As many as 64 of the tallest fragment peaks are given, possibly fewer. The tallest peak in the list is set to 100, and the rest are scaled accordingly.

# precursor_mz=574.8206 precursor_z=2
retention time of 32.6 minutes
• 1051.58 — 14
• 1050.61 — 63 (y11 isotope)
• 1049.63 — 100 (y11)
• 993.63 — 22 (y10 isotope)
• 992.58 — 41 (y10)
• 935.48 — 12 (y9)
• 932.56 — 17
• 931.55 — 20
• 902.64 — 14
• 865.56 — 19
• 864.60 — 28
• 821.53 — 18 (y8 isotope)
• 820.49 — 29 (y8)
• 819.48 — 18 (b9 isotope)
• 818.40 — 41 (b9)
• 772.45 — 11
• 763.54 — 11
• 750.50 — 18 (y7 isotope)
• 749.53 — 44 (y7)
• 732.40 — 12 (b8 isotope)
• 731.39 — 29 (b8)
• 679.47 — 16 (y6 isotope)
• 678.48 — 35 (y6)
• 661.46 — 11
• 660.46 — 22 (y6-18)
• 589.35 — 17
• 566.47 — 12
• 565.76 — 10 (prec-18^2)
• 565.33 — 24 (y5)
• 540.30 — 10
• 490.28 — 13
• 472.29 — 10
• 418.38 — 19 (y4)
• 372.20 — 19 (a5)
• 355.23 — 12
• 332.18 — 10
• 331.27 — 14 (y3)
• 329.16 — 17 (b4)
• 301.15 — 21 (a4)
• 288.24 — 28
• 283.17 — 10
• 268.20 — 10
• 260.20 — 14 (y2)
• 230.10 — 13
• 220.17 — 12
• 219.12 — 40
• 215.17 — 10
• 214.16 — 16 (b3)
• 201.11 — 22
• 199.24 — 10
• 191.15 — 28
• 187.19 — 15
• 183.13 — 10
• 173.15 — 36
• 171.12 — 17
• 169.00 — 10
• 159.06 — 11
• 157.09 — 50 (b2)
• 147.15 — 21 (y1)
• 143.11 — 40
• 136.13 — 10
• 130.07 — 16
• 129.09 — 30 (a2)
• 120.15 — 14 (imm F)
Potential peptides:
* VGGDAALFSALK	0.99
Elemental formula: C52H85N13O16 | Calculated monoisotopic mass: 1147.6237 Da | Mass error: +2.5 ppm | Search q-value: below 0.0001 | Protein: Malate dehydrogenase (mdh, A9A450) | Residues: 10-21 | Organism: Nitrosopumilus maritimus | Residues whose order the peaks leave open: none

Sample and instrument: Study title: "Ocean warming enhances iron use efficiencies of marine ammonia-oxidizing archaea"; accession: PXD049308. Species: Nitrosopumilus maritimus SCM1. Recorded for this sample: strain: SCM1; material: whole cells; medium: trace metal clean medium with 1 mM ammonia. The protease used was trypsin. The data come from Orbitrap Fusion. Fragments were measured at unit resolution, so match them within 0.5 m/z.